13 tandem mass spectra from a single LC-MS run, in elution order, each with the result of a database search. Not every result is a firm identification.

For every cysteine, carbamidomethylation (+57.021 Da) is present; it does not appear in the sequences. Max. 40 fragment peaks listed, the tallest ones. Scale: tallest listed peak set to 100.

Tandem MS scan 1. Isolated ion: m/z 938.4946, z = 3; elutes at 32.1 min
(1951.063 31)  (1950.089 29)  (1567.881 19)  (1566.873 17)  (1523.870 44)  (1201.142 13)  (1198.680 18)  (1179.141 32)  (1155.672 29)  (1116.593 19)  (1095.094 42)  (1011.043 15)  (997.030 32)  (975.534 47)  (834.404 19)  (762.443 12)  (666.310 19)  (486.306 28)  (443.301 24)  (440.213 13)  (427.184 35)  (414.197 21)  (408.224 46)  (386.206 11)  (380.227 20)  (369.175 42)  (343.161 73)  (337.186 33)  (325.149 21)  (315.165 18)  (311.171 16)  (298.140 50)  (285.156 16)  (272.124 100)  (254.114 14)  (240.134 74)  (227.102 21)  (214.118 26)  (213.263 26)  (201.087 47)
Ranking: no peptide assigned

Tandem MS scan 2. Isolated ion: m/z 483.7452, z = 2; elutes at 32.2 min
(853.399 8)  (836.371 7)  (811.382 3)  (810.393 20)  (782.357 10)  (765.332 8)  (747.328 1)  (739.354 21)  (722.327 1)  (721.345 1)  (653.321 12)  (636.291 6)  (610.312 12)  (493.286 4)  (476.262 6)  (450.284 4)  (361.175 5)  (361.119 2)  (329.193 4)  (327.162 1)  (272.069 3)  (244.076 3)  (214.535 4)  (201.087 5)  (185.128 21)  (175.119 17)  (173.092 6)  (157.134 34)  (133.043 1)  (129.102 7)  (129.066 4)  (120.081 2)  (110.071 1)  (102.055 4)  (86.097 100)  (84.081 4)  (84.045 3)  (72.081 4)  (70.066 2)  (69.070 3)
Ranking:
1. IAECFK[+43.0058]R, probability 90%
PTMs: carbamylation on K6
Molecular formula: C41H67N13O12S
Matched intensity: 72%
Assigned peaks:
- 84.045: immonium E-H2O
- 86.097: immonium L/I
- 102.055: immonium E
- 120.081: immonium F
- 133.043: immonium C(cam)
- 157.134: a2
- 173.092: int. AE-CO
- 175.119: y1
- 185.128: b2
- 201.087: int. AE
- 327.162: y4^2+
- 329.193: y2-NH3
- 361.119: int. AEC
- 476.262: y3-NH3
- 493.286: y3
- 636.291: y4-NH3
- 653.321: y4
- 765.332: y5-NH3
- 782.357: y5
- 836.371: y6-NH3
- 853.399: y6

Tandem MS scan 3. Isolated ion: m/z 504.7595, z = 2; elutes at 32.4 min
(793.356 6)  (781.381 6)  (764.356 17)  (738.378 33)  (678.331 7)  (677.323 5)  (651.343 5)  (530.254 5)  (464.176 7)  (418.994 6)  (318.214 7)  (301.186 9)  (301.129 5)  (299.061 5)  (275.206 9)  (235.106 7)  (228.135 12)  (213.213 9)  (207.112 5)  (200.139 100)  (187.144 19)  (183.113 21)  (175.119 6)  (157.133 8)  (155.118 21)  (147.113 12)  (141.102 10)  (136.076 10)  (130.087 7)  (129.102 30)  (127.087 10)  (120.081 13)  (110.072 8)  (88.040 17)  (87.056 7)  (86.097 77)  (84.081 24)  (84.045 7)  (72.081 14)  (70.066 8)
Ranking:
1. NISFNDK[+43.0058]K, probability 40%
2. something else, probability 60%
Assigned peaks:
- 84.081: immonium K-NH3
- 86.097: immonium L/I
- 87.056: a1
- 88.040: immonium D
- 120.081: immonium F
- 129.102: y1-H2O
- 130.087: y1-NH3
- 147.113: y1
- 200.139: a2
- 207.112: int. SF-CO
- 228.135: b2
- 235.106: int. SF
- 301.186: y2-NH3
- 318.214: y2
- 464.176: int. SFND
- 530.254: y4-NH3
- 677.323: y5-NH3
- 764.356: y6-NH3
- 781.381: y6

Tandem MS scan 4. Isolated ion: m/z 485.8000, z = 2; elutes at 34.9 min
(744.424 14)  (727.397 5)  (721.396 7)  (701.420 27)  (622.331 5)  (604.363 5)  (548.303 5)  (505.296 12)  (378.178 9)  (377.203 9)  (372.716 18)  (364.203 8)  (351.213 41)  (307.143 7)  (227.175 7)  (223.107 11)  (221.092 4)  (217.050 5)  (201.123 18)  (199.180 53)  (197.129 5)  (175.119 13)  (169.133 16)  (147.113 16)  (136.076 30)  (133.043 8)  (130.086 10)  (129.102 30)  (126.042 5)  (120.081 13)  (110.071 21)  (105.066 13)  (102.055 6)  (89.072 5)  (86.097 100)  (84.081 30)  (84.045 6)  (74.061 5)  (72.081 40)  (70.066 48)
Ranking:
1. LIPVK[+43.0058]TEK, probability 85%
2. something else, probability 15%
PTMs: carbamylation on K5
Molecular formula: C44H79N11O13
Matched intensity: 63%
Assigned peaks:
- 70.066: immonium P
- 72.081: immonium V
- 74.061: immonium T
- 84.045: immonium E-H2O
- 84.081: immonium K-NH3
- 86.097: immonium L/I
- 102.055: immonium E
- 129.102: y1-H2O
- 130.086: y1-NH3
- 147.113: y1
- 169.133: int. PV-CO
- 197.129: int. PV
- 199.180: a2
- 227.175: b2
- 364.203: y6-NH3^2+
- 372.716: y6^2+
- 377.203: y3
- 548.303: y4
- 727.397: y6-NH3
- 744.424: y6

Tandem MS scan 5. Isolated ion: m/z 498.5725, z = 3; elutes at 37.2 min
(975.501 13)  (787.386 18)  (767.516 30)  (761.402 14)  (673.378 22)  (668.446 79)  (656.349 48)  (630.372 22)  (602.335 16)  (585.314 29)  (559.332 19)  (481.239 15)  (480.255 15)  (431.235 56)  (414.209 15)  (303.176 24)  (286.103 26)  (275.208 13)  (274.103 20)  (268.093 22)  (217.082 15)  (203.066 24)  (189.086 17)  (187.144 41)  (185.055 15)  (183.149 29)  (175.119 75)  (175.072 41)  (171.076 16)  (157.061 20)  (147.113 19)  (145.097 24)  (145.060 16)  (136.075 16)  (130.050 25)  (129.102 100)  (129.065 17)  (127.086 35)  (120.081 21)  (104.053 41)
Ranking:
1. DSTLSGEMAK[+43.0058]QQR, probability 90%
PTMs: carbamylation on K10
Molecular formula: C58H100N20O24S
Matched intensity: 42%
Assigned peaks:
- 104.053: immonium M
- 175.072: a2
- 175.119: y1
- 185.055: b2-H2O
- 203.066: b2
- 274.103: int. SGE
- 286.103: b3-H2O
- 303.176: y2
- 414.209: y3-NH3
- 431.235: y3
- 585.314: y4-NH3
- 602.335: y4
- 656.349: y5-NH3
- 673.378: y5
- 787.386: y6-NH3

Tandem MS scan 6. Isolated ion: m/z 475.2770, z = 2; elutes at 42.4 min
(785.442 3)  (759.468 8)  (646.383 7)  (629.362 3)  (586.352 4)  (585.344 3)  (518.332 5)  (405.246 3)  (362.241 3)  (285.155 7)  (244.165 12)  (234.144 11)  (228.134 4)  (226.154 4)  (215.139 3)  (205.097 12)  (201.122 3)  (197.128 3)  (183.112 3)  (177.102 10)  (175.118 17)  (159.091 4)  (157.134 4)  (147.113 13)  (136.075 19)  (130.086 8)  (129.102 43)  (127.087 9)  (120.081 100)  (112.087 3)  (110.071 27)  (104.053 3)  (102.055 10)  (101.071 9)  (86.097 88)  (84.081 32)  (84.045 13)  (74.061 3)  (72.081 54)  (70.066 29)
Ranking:
1. FGVQLK[+43.0058]SK, probability 70%
2. something else, probability 30%
Assigned peaks:
- 72.081: immonium V
- 84.045: immonium Q-NH3
- 84.081: immonium K-NH3
- 86.097: immonium L/I
- 101.071: immonium Q
- 120.081: immonium F
- 129.102: y1-H2O
- 130.086: y1-NH3
- 147.113: y1
- 177.102: a2
- 205.097: b2
- 228.134: int. VQ
- 234.144: y2
- 285.155: int. GVQ
- 405.246: y3
- 518.332: y4
- 629.362: y5-NH3
- 646.383: y5

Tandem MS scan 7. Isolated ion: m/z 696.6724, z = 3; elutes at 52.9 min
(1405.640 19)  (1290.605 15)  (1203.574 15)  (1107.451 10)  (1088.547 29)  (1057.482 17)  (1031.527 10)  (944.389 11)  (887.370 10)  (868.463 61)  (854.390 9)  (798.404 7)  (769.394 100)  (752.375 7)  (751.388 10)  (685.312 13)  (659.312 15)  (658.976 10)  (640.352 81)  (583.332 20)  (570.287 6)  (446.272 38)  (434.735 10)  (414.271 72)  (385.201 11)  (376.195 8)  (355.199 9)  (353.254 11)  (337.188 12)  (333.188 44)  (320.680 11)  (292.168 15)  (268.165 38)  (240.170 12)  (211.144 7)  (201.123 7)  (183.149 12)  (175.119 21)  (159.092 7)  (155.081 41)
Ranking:
1. LVHDSYSVCQ[+0.9840]KEINHTR as its M+1 isotope, probability 25%
2. LVHDSYSVCQKEINHTR as its M+2 isotope, probability 15%
3. something else, probability 60%
A deamidated peptide is hard to tell from a heavier isotope of the unmodified one.
Assigned peaks, taking the likeliest candidate:
- 175.119: y1
- 320.680: y5^2+
- 376.195: y6-H2O^2+
- 385.201: y6^2+
- 640.352: y5
- 751.388: y6-H2O
- 752.375: y6-NH3
- 769.394: y6

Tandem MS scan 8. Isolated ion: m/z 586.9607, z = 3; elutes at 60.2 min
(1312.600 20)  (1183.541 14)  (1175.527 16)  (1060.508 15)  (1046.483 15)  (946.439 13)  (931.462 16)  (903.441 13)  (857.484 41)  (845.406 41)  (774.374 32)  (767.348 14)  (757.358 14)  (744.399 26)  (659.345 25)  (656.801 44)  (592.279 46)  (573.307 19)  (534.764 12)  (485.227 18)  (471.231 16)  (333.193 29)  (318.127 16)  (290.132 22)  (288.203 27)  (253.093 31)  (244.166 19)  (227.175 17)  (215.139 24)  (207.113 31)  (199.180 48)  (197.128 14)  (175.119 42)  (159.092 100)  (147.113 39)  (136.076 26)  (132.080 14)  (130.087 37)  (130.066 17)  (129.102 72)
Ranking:
1. HDLGRENFVDEIWK as its M+1 isotope, probability 99%
PTMs: none
Molecular formula: C79H116N22O24
Matched intensity: 42%
Assigned peaks:
- 129.102: y1-H2O
- 130.087: y1-NH3
- 147.113: y1
- 159.092: immonium W
- 253.093: b2
- 333.193: y2
- 485.227: b8^2+
- 534.764: b9^2+
- 592.279: b10^2+
- 656.801: b11^2+
- 1183.541: b10
- 1312.600: b11

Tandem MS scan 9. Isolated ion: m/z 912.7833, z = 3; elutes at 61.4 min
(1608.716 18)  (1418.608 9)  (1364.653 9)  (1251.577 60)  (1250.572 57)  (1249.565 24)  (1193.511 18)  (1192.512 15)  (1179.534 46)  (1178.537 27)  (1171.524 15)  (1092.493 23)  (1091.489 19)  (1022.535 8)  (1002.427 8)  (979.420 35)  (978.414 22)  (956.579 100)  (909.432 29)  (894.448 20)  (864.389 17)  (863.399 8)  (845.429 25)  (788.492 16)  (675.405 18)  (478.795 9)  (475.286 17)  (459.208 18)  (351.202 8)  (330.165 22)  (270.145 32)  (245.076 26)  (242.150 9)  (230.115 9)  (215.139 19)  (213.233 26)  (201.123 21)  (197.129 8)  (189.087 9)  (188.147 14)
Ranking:
1. STVESSDGGRDTPETQMPALSLQSIK as its M+2 isotope, probability 90%
PTMs: none
Molecular formula: C112H188N32O45S
Matched intensity: 30%
Assigned peaks:
- 189.087: b2
- 270.145: b3-H2O
- 330.165: int. TVE
- 475.286: y4
- 478.795: y9^2+
- 675.405: y6
- 788.492: y7
- 956.579: y9
- 1192.512: b12
- 1193.511: b12 iso1
- 1418.608: b14

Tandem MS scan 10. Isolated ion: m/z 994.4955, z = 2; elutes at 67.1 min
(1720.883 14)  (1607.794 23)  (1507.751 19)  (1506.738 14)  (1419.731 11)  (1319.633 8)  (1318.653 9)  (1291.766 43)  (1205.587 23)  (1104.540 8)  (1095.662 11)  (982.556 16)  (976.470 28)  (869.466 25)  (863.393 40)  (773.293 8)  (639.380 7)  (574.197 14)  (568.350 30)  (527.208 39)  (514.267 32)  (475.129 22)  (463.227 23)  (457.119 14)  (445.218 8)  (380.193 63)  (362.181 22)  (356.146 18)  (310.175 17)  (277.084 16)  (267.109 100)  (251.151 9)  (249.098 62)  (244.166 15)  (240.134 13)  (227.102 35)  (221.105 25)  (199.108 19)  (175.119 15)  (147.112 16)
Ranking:
1. EHLTSTLTQLGYEGFYK as its M+1 isotope, probability 99%
PTMs: none
Molecular formula: C91H135N21O29
Matched intensity: 57%
Assigned peaks:
- 147.112: y1
- 249.098: b2-H2O
- 251.151: int. HL
- 267.109: b2
- 310.175: y2
- 362.181: b3-H2O
- 380.193: b3
- 463.227: b4-H2O
- 514.267: y4
- 863.393: y7
- 976.470: y8
- 1104.540: y9
- 1205.587: y10
- 1318.653: y11
- 1419.731: y12
- 1506.738: y13
- 1507.751: y13 iso1
- 1607.794: y14
- 1720.883: y15

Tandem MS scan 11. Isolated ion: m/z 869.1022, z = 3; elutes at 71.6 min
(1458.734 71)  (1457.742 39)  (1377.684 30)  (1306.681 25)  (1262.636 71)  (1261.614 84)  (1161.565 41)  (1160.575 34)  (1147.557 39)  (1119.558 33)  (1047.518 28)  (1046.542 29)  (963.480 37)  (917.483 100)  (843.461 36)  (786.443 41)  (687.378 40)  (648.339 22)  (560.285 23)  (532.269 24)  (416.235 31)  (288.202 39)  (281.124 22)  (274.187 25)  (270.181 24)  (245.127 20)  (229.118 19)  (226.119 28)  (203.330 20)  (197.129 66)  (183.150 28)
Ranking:
1. RCSKPLEEFPVTNEMVGNLLDR as its M+1 isotope, probability 90%
PTMs: only the fixed ones
Molecular formula: C111H182N32O36S2
Matched intensity: 46%
Assigned peaks:
- 532.269: b4
- 687.378: y6
- 786.443: y7
- 917.483: y8
- 1046.542: y9
- 1119.558: a9
- 1147.557: b9
- 1160.575: y10
- 1261.614: y11
- 1457.742: y13
- 1458.734: y13 iso1

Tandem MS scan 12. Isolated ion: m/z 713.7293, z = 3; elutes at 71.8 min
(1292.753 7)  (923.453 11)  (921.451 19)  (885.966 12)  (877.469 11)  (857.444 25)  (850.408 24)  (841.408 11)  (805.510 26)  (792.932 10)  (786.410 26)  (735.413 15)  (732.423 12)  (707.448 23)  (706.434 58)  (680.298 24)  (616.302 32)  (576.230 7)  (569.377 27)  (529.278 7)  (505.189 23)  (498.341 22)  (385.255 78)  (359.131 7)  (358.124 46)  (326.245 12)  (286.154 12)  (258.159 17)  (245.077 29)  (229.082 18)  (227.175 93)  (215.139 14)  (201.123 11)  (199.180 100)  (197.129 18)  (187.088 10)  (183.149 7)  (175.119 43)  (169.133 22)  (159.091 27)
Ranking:
1. LIVWDGYTTNK[+43.0058]VHAIPLR, probability 30%
2. something else, probability 70%
Assigned peaks:
- 159.091: immonium W
- 175.119: y1
- 199.180: a2
- 227.175: b2
- 258.159: int. VW-CO
- 286.154: int. VW
- 326.245: b3
- 385.255: y3
- 498.341: y4
- 569.377: y5
- 706.434: y6
- 805.510: y7
- 1292.753: y11

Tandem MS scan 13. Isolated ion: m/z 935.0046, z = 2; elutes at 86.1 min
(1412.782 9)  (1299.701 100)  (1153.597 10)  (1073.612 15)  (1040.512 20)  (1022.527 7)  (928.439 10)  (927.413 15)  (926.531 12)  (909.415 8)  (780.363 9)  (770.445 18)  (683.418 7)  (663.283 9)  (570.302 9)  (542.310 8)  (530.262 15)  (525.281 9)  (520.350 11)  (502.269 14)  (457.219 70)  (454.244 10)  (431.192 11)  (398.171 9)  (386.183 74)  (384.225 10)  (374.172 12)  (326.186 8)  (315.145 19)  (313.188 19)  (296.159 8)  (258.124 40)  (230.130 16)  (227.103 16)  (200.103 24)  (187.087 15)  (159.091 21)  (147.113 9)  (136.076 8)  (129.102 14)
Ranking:
1. [+43.0058]-EGLNLPMELARRIADK, probability 35%
2. something else, probability 65%
Assigned peaks:
- 129.102: y1-H2O
- 147.113: y1
- 374.172: int. MEL
- 780.363: b7-H2O
- 909.415: b8-H2O
- 927.413: b8
- 1040.512: b9
- 1299.701: y11
- 1412.782: y12

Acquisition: Taxon: Dreissena polymorpha. Hemolymph centrifuged into hemocytes (Tri-reagent extraction) and plasma (acetone precipitation); short SDS-PAGE migration, single band, trypsin digestion; nanoLC C18 90 min gradient, Q Exactive HF data-dependent Top20, spectral counting. The protease here was trypsin. MS used: Q Exactive HF.